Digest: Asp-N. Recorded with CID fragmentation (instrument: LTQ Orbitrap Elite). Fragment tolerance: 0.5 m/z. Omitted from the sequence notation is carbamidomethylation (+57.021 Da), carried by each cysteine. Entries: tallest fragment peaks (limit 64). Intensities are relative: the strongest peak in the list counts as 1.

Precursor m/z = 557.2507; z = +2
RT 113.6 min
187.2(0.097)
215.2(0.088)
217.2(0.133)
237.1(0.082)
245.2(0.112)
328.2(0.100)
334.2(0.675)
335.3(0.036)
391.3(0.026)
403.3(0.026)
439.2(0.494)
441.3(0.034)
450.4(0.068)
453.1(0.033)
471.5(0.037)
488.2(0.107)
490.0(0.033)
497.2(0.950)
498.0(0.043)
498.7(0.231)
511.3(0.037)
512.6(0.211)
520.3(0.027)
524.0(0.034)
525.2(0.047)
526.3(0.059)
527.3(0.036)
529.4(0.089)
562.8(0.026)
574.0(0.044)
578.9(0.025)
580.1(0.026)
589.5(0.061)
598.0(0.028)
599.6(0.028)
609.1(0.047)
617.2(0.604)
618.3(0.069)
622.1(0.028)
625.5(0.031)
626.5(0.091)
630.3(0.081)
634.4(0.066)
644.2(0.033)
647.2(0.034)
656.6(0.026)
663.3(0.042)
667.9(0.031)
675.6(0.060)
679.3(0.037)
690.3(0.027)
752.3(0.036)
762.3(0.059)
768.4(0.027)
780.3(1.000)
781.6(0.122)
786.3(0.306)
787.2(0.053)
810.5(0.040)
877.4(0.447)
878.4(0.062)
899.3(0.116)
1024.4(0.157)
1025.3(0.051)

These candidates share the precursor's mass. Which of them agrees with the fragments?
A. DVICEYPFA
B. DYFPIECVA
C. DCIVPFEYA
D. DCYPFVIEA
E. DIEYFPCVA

A, namely DVICEYPFA. Compare the matched b and y ions: 13 for A, 1 for B, 4 for C, 3 for D and 2 for E.

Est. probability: 99%
Peak assignments:
187.2 → a_2
215.2 → b_2
237.1 → y_2
328.2 → b_3
334.2 → y_3
488.2 → b_4
497.2 → y_4
617.2 → b_5
618.3 → b_5 isotope
752.3 → a_6
762.3 → b_6-H2O
780.3 → b_6
786.3 → y_6
787.2 → y_6 isotope
877.4 → b_7
878.4 → b_7 isotope
899.3 → y_7
1024.4 → b_8
1025.3 → b_8 isotope